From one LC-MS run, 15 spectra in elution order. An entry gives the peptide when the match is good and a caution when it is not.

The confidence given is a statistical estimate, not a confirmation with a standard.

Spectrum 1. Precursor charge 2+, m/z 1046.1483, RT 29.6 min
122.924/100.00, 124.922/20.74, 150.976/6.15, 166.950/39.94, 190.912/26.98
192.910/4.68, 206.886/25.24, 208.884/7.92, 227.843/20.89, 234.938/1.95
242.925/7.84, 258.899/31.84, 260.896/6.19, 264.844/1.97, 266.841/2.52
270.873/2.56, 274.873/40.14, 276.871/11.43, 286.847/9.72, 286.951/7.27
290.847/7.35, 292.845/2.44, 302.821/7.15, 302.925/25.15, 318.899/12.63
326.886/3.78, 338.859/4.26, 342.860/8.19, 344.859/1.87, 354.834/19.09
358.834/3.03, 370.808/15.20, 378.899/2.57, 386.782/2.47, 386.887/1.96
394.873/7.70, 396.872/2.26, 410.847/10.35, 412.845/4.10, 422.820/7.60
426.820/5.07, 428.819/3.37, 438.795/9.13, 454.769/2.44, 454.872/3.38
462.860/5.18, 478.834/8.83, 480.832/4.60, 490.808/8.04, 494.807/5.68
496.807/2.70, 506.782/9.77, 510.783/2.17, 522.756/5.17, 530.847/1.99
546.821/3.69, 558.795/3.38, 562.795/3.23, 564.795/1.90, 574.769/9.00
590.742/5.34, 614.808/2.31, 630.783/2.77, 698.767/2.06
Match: unassigned

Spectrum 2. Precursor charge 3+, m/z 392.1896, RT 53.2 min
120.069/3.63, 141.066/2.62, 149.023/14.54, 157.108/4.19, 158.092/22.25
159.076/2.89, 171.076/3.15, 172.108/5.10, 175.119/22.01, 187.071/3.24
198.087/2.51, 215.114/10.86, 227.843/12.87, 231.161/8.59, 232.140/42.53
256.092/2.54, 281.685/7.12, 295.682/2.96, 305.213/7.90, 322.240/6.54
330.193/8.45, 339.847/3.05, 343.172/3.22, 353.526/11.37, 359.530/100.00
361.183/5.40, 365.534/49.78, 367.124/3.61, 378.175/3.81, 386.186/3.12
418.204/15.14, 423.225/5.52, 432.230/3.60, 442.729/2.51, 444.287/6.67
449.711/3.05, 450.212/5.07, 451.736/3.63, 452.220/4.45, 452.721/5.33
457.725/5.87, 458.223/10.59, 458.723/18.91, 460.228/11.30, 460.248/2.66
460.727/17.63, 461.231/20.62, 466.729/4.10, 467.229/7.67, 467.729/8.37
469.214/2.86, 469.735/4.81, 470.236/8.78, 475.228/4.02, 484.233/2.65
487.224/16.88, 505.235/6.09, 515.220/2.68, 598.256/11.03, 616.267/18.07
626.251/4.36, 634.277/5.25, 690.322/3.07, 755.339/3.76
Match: (tmtpro)-RES(ph)GEGR (95%)
Calculated monoisotopic mass: 1173.5464 Da | Protein: PHD finger protein 3 (PHF3, Q92576) | Taxon: Homo sapiens | Residues whose order the peaks leave open: none
Fragment ions: 175.119 (y1+), 232.140 (y2+), 361.183 (y3+), 418.204 (y4+), 231.161 (b1++), 295.682 (b2++), 157.108 (y1-H2O+), 158.092 (y1-NH3+), 215.114 (y2-NH3+), 343.172 (y3-H2O+), 487.224 (y5-H3PO4+), 616.267 (y6-H3PO4+), 330.193 (b3-H3PO4++), 423.225 (b5-H3PO4++), 451.736 (b6-H3PO4++), 359.530 (parent-H3PO4+++), 386.186 (parent-H2O+++), 159.076 (GE-CO internal), 187.071 (GE internal), 305.213 (whole tag)

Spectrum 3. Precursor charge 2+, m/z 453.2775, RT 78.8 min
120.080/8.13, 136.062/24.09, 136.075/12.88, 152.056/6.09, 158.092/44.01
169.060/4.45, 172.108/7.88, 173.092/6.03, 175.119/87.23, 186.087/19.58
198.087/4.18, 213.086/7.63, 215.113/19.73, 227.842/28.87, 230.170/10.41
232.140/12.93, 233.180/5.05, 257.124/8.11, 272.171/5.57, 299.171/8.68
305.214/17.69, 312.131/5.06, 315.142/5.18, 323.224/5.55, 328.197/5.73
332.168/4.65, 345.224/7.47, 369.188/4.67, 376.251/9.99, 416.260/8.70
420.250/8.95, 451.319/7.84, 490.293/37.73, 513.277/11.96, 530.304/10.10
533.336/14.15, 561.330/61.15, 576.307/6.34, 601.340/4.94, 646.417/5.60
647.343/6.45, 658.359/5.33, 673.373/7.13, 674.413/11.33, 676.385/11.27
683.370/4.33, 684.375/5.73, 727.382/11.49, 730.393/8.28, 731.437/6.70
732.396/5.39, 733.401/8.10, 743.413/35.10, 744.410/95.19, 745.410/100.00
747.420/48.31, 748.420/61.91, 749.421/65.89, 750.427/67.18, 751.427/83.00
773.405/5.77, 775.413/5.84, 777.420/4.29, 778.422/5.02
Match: (tmtpro)-AAGGIGR (40%)
Fragment ions: 175.119 (y1+), 232.140 (y2+), 345.224 (y3+), 530.304 (y6+), 376.251 (b1+), 561.330 (b4+), 674.413 (b5+), 731.437 (b6+), 158.092 (y1-NH3+), 215.113 (y2-NH3+), 328.197 (y3-NH3+), 513.277 (y6-NH3+), 533.336 (a4+), 646.417 (a5+), 186.087 (AGG internal), 299.171 (AGGI internal), 305.214 (whole tag)

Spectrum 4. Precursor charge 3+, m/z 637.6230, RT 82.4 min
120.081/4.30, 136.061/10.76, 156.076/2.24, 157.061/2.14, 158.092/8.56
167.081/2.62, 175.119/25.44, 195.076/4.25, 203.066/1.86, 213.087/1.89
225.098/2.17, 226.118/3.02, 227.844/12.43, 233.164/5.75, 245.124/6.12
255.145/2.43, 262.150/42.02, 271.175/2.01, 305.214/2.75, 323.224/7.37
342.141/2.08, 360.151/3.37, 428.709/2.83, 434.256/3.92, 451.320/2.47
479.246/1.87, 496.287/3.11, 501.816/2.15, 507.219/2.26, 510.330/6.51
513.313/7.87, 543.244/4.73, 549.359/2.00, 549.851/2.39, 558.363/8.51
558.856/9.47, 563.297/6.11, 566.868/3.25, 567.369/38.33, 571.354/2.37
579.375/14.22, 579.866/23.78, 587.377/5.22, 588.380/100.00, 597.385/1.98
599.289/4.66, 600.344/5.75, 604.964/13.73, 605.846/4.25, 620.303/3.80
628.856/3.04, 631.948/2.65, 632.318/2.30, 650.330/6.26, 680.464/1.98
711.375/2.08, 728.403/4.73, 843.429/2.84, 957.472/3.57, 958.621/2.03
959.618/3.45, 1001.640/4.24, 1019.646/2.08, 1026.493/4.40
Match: (tmtpro)-EESHS(ph)NDQSPQIR (98%)
Calculated monoisotopic mass: 1909.8492 Da | Protein: Echinoderm microtubule-associated protein-like 4 (EML4, Q9HC35) | Taxon: Homo sapiens | Residues whose order the peaks leave open: H4-S5, P10-I12
Fragment ions: 175.119 (y1+), 513.313 (y4+), 600.344 (y5+), 728.403 (y6+), 843.429 (y7+), 957.472 (y8+), 434.256 (b1+), 563.297 (b2+), 650.330 (b3+), 158.092 (y1-NH3+), 271.175 (y2-NH3+), 496.287 (y4-NH3+), 711.375 (y6-NH3+), 1026.493 (y9-H3PO4+), 632.318 (b3-H2O+), 428.709 (b5-H3PO4++), 543.244 (b7-H3PO4++), 604.964 (parent-H3PO4+++), 631.948 (parent-NH3+++), 305.214 (whole tag)

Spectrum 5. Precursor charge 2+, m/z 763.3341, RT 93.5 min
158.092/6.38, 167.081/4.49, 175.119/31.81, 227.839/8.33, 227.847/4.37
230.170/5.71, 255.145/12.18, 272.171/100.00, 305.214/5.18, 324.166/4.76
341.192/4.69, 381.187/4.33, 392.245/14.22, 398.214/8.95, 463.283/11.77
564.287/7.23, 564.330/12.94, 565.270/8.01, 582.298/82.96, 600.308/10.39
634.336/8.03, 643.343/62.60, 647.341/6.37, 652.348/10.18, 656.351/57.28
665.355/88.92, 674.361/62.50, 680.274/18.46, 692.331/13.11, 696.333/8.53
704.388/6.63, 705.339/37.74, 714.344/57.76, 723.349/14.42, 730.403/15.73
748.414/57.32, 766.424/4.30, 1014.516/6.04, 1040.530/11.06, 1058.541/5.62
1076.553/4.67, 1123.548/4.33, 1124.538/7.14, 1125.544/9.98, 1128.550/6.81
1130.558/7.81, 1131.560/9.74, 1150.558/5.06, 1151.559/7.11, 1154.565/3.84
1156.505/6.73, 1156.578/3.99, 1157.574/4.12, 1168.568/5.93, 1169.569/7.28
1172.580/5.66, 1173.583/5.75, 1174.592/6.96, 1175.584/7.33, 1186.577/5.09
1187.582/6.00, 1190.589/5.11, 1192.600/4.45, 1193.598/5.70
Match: (tmtpro)-SATTT(ph)PSGS(ph)PR (70%) or (tmtpro)-SATT(ph)TPSGS(ph)PR (5%)
Fragment ions, assuming the first: 175.119 (y1+), 272.171 (y2+), 680.274 (y6+), 392.245 (b1+), 463.283 (b2+), 564.330 (b3+), 158.092 (y1-NH3+), 255.145 (y2-NH3+), 341.192 (y3-H3PO4+), 398.214 (y4-H3PO4+), 582.298 (y6-H3PO4+), 748.414 (b5-H3PO4+), 714.344 (parent-H3PO4++), 305.214 (whole tag)

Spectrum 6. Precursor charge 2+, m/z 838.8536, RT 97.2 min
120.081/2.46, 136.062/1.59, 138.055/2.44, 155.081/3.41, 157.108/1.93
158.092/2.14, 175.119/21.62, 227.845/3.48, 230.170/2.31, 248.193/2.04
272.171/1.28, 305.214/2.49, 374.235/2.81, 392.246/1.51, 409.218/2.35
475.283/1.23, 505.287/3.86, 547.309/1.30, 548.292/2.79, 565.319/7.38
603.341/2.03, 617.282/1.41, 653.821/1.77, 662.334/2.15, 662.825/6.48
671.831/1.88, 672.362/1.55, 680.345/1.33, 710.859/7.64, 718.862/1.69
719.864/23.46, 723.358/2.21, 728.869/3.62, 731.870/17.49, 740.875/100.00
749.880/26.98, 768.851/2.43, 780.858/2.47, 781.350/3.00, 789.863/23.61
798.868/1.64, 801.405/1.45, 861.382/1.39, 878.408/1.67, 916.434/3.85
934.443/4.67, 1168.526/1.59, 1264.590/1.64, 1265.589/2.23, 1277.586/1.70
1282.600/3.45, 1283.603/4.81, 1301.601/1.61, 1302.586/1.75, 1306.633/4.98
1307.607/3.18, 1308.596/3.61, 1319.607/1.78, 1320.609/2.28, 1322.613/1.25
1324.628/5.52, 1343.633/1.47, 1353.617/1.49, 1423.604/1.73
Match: (tmtpro)-ST(ph)QS(ph)EDFSRR (45%) or (tmtpro)-ST(ph)QSEDFS(ph)RR (25%) or (tmtpro)-S(ph)TQS(ph)EDFSRR (20%) or (tmtpro)-S(ph)TQSEDFS(ph)RR (10%)
Protein: Ras GTPase-activating protein nGAP (RASAL2, Q9UJF2) | Taxon: Homo sapiens
Fragment ions, assuming the first: 175.119 (y1+), 565.319 (y4+), 680.345 (y5+), 392.246 (b1+), 157.108 (y1-H2O+), 158.092 (y1-NH3+), 547.309 (y4-H2O+), 548.292 (y4-NH3+), 662.334 (y5-H2O+), 878.408 (y7-H3PO4+), 475.283 (b2-H3PO4+), 603.341 (b3-H3PO4+), 789.863 (parent-H3PO4++), 120.081 (imm. F), 305.214 (whole tag)

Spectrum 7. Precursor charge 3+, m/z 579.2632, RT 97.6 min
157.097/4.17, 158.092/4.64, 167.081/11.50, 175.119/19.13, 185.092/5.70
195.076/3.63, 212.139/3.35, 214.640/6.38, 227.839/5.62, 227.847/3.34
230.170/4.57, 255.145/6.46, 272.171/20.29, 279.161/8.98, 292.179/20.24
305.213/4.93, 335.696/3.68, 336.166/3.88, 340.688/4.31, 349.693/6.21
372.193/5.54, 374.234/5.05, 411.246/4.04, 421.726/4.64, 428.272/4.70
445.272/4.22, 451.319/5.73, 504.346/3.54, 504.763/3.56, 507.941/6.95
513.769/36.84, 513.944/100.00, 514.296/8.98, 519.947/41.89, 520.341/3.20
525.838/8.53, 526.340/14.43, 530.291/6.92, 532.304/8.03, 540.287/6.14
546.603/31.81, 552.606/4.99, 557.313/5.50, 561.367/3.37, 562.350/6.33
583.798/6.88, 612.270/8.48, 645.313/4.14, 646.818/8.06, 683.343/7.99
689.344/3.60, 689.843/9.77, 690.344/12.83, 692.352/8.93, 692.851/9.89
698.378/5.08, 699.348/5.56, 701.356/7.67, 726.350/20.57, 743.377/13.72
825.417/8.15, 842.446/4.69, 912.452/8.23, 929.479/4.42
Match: (tmtpro)-S(ph)AS(ph)PSVGEERPR (98%)
Calculated monoisotopic mass: 1734.7664 Da | Protein: PHD and RING finger domain-containing protein 1 (PHRF1, Q9P1Y6) | Taxon: Homo sapiens | Residues whose order the peaks leave open: S1-S3, G7-E8
Fragment ions: 175.119 (y1+), 272.171 (y2+), 428.272 (y3+), 214.640 (y3++), 557.313 (y4+), 279.161 (y4++), 743.377 (y6+), 372.193 (y6++), 842.446 (y7+), 421.726 (y7++), 929.479 (y8+), 513.769 (y9++), 158.092 (y1-NH3+), 255.145 (y2-NH3+), 411.246 (y3-NH3+), 540.287 (y4-NH3+), 726.350 (y6-NH3+), 825.417 (y7-NH3+), 912.452 (y8-NH3+), 504.763 (y9-H2O++), 583.798 (y11-H3PO4++), 445.272 (b2-H3PO4+), 612.270 (b3-H3PO4+), 546.603 (parent-H3PO4+++), 305.213 (whole tag)

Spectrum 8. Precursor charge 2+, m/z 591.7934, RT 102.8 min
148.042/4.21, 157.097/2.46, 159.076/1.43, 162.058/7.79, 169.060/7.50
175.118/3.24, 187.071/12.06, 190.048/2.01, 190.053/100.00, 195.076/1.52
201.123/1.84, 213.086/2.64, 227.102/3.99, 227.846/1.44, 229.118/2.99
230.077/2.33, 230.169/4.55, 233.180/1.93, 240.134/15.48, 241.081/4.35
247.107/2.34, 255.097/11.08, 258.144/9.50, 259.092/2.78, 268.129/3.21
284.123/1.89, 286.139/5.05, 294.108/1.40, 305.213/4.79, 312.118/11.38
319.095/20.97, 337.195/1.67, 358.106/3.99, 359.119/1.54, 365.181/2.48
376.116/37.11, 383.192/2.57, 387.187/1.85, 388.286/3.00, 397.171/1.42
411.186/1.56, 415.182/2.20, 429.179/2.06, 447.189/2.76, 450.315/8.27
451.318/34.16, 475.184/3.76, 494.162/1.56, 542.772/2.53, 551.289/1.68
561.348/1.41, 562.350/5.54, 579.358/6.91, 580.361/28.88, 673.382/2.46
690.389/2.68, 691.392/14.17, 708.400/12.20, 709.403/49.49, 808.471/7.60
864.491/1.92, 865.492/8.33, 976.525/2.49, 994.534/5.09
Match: unassigned

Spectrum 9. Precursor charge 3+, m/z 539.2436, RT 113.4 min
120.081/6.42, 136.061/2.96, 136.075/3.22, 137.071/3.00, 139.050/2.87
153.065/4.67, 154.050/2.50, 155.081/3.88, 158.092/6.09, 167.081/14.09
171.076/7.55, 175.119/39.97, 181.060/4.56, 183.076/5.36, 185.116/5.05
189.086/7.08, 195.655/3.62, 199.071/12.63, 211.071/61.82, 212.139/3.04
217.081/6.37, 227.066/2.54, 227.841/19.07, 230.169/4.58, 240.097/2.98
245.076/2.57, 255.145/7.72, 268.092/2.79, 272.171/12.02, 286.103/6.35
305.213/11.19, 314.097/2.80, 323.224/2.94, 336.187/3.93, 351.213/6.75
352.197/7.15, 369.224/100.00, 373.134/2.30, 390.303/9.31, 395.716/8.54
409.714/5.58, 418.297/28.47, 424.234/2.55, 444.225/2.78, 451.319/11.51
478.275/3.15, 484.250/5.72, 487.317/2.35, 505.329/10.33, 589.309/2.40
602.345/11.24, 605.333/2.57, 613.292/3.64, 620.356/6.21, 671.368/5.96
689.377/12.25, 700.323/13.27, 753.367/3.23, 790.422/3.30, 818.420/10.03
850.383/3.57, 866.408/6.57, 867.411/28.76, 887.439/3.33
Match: (tmtpro)-ISDS(ph)ESEDPPR (99%)
Calculated monoisotopic mass: 1614.7099 Da | Protein: Protein IWS1 homolog (IWS1, Q96ST2) | Taxon: Homo sapiens | Residues whose order the peaks leave open: S4-E5
Fragment ions: 175.119 (y1+), 272.171 (y2+), 369.224 (y3+), 185.116 (y3++), 484.250 (y4+), 613.292 (y5+), 700.323 (y6+), 418.297 (b1+), 505.329 (b2+), 620.356 (b3+), 158.092 (y1-NH3+), 255.145 (y2-NH3+), 351.213 (y3-H2O+), 352.197 (y3-NH3+), 487.317 (b2-H2O+), 602.345 (b3-H2O+), 689.377 (b4-H3PO4+), 818.420 (b5-H3PO4+), 390.303 (a1+), 189.086 (ES-CO internal), 199.071 (ES-H2O internal), 217.081 (ES internal), 227.066 (ED-H2O internal), 245.076 (ED internal), 305.213 (whole tag)

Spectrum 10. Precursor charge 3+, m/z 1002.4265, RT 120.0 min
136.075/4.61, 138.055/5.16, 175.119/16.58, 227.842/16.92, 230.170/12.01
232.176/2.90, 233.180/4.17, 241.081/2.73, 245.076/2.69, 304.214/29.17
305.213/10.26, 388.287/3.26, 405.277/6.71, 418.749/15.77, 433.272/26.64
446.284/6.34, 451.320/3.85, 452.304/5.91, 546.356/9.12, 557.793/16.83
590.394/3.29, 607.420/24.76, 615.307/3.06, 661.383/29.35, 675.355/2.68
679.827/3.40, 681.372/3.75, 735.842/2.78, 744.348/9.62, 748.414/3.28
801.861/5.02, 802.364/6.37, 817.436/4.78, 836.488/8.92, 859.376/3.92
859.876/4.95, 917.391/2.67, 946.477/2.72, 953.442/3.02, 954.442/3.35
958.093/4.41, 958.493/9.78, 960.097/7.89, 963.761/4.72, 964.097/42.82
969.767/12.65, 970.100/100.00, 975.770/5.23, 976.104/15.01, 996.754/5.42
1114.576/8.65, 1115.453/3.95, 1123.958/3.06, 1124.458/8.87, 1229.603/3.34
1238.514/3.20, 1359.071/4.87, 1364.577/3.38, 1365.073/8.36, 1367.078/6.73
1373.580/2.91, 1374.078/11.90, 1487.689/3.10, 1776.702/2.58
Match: (tmtpro)-QIDSS(ph)EEDDDEEDYDNDK(tmtpro)R (95%)
Calculated monoisotopic mass: 3004.2592 Da | Protein: Chromodomain-helicase-DNA-binding protein 1 (CHD1, O14646) | Taxon: Homo sapiens | Residues whose order the peaks leave open: S5-D8, Y14-D15, N16-D17
Fragment ions: 175.119 (y1+), 607.420 (y2+), 304.214 (y2++), 836.488 (y4+), 418.749 (y4++), 1114.576 (y6+), 557.793 (y6++), 1229.603 (y7+), 615.307 (y7++), 679.827 (y8++), 1487.689 (y9+), 744.348 (y9++), 801.861 (y10++), 859.376 (y11++), 433.272 (b1+), 546.356 (b2+), 661.383 (b3+), 748.414 (b4+), 590.394 (y2-NH3+), 735.842 (y9-NH3++), 1123.958 (y16-H3PO4++), 817.436 (b5-H3PO4+), 946.477 (b6-H3PO4+), 1367.078 (b18-H3PO4++), 405.277 (a1+), 969.767 (parent-H3PO4+++), 996.754 (parent-NH3+++), 245.076 (ED internal), 136.075 (imm. Y), 305.213 (whole tag), 802.364 (y10++ 13C), 859.876 (y11++ 13C)

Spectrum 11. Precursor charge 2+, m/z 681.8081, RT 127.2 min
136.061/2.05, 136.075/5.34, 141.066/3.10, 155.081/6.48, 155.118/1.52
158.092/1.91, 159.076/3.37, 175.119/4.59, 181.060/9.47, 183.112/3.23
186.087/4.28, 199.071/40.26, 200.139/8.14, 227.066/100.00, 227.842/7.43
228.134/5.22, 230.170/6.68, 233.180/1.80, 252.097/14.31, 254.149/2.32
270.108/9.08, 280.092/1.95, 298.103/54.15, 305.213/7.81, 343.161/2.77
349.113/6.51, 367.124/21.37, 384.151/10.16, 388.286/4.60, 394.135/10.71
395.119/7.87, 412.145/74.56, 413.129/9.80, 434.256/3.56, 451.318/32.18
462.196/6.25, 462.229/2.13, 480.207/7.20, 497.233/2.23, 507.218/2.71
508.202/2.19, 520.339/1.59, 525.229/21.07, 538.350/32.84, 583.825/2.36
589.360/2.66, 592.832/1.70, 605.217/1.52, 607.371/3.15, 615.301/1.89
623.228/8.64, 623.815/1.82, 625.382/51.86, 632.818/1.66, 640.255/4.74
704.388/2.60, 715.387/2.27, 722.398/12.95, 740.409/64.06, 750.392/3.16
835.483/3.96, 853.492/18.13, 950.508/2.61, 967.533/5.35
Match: (ac)-S(ph)DANLDSSK(tmtpro) (99%)
Calculated monoisotopic mass: 1361.6036 Da | Protein: Developmental pluripotency-associated protein 2 (DPPA2, Q7Z7J5) | Taxon: Homo sapiens | Residues whose order the peaks leave open: S1-A3
Fragment ions: 451.318 (y1+), 538.350 (y2+), 625.382 (y3+), 740.409 (y4+), 853.492 (y5+), 967.533 (y6+), 520.339 (y2-H2O+), 607.371 (y3-H2O+), 722.398 (y4-H2O+), 835.483 (y5-H2O+), 950.508 (y6-NH3+), 227.066 (b2-H3PO4+), 298.103 (b3-H3PO4+), 412.145 (b4-H3PO4+), 525.229 (b5-H3PO4+), 640.255 (b6-H3PO4+), 632.818 (parent-H3PO4++), 158.092 (AN-CO internal), 186.087 (AN internal), 200.139 (NL-CO internal), 228.134 (NL internal), 343.161 (NLD internal), 305.213 (whole tag)

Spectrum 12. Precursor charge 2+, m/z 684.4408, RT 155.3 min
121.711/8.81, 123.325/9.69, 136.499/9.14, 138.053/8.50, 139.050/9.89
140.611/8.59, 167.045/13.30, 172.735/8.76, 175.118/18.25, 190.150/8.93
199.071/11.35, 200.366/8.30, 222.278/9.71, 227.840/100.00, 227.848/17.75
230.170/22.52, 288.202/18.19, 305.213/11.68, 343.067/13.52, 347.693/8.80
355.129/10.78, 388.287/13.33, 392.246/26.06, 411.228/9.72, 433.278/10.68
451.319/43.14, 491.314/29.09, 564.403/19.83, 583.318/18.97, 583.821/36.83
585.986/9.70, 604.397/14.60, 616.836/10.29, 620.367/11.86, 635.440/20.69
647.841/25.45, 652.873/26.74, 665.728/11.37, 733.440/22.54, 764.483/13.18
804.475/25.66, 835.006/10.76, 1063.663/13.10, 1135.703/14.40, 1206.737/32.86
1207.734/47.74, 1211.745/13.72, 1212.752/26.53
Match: (tmtpro)-SVIEALK(tmtpro) (90%)
Calculated monoisotopic mass: 1366.8681 Da | Protein: Ribosome-recycling factor, mitochondrial (MRRF, Q96E11) | Taxon: Homo sapiens | Residues whose order the peaks leave open: none
Fragment ions: 451.319 (y1+), 564.403 (y2+), 635.440 (y3+), 764.483 (y4+), 392.246 (b1+), 491.314 (b2+), 604.397 (b3+), 733.440 (b4+), 804.475 (b5+), 305.213 (whole tag)

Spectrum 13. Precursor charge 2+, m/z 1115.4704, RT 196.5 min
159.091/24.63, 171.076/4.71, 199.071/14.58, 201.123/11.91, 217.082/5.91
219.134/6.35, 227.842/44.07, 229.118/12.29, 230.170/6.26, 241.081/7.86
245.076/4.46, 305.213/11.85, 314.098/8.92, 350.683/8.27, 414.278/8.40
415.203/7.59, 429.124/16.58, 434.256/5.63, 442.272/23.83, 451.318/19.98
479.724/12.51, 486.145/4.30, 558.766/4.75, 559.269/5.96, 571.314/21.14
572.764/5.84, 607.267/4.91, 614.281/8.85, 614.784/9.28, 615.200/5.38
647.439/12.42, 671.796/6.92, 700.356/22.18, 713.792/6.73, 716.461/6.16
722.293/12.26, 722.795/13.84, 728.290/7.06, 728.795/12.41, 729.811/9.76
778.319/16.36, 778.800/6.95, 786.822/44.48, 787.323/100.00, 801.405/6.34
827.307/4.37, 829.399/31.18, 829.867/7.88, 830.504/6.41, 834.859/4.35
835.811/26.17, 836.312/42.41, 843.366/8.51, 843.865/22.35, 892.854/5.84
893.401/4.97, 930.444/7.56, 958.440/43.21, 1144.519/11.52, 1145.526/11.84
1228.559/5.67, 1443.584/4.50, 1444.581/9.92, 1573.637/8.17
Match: (tmtpro)-HEEEEWT(ph)DDDLVESL (98%)
Calculated monoisotopic mass: 2228.9323 Da | Protein: Cyclin-H (CCNH, P51946) | Taxon: Homo sapiens | Residues whose order the peaks leave open: T7-D10, L11-E13, S14-L15
Fragment ions: 219.134 (y2+), 442.272 (b1+), 571.314 (b2+), 700.356 (b3+), 829.399 (b4+), 958.440 (b5+), 1144.519 (b6+), 835.811 (b10++), 201.123 (y2-H2O+), 614.281 (b7-H3PO4++), 671.796 (b8-H3PO4++), 786.822 (b10-H3PO4++), 843.366 (b11-H3PO4++), 414.278 (a1+), 801.405 (a4+), 930.444 (a5+), 159.091 (imm. W), 305.213 (whole tag), 614.784 (b7-H3PO4++ 13C), 836.312 (b10++ 13C), 1145.526 (b6+ 13C)

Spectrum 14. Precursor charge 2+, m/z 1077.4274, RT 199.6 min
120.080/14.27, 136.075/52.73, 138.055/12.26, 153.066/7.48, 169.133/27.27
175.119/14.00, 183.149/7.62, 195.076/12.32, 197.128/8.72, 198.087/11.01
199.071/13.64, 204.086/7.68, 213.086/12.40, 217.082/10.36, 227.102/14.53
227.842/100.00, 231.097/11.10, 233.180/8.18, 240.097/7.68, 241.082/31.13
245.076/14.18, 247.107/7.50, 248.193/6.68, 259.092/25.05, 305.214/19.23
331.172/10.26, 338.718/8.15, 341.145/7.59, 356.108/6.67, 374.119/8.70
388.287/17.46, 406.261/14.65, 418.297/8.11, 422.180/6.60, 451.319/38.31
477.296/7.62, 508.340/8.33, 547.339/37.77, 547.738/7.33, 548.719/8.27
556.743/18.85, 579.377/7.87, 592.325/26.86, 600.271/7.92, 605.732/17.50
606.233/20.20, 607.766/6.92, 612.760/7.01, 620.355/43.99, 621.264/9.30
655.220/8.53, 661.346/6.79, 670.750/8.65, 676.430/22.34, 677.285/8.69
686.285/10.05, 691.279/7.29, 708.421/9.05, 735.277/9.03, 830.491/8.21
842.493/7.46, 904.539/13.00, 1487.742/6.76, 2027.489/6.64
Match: no confident match

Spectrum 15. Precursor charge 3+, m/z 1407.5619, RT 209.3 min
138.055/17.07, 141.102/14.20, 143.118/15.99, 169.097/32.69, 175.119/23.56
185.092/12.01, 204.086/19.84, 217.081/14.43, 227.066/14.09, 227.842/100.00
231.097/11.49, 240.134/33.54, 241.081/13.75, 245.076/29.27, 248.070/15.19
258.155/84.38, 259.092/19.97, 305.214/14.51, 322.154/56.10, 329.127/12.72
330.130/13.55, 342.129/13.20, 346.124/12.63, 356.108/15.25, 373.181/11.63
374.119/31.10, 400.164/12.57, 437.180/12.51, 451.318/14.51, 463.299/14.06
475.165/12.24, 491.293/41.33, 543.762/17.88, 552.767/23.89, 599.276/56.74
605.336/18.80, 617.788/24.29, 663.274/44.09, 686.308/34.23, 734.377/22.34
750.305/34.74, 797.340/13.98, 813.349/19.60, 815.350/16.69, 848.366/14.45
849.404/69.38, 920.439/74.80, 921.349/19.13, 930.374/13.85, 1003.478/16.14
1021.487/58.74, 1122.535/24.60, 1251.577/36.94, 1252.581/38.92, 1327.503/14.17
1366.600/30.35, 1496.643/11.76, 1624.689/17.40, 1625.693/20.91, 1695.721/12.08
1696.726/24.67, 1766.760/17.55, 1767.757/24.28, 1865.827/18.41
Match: (tmtpro)-WNEDATTEDEEAAVGLSC(cam)PAALTDS(ph)EDES(ph)PEDM(ox)R (35%) or (tmtpro)-WNEDATTEDEEAAVGLSC(cam)PAALT(ph)DS(ph)EDESPEDM(ox)R (25%) or (tmtpro)-WNEDATTEDEEAAVGLS(ph)C(cam)PAALTDS(ph)EDESPEDM(ox)R (15%) or (tmtpro)-WNEDATTEDEEAAVGLS(ph)C(cam)PAALT(ph)DSEDESPEDM(ox)R (10%)
Protein: Calcium-binding and coiled-coil domain-containing protein 1 (CALCOCO1, Q9P1Z2) | Taxon: Homo sapiens
Fragment ions, assuming the first: 175.119 (y1+), 322.154 (y2+), 437.180 (y3+), 663.274 (y5+), 491.293 (b1+), 605.336 (b2+), 734.377 (b3+), 849.404 (b4+), 920.439 (b5+), 1021.487 (b6+), 1122.535 (b7+), 1251.577 (b8+), 1366.600 (b9+), 1624.689 (b11+), 1695.721 (b12+), 1766.760 (b13+), 1865.827 (b14+), 258.155 (y2-CH4SO+), 373.181 (y3-CH4SO+), 599.276 (y5-CH4SO+), 1003.478 (b6-H2O+), 463.299 (a1+), 240.134 (PAA internal), 329.127 (C(cam)PA internal), 330.130 (EEA internal), 342.129 (PED internal), 346.124 (TED internal), 356.108 (EDE-H2O internal), 374.119 (EDE internal), 400.164 (C(cam)PAA internal), 475.165 (TEDE internal), 305.214 (whole tag), 1252.581 (b8+ 13C), 1625.693 (b11+ 13C), 1767.757 (b13+ 13C)

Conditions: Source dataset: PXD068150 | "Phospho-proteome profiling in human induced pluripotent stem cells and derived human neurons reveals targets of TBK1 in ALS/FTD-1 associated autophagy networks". The origin of the sample is Homo sapiens. Recorded for this sample: method: TMTpro 18-plex, Orbitrap HCD MS2. Digestion was done with trypsin. Ion dissociation was performed by HCD.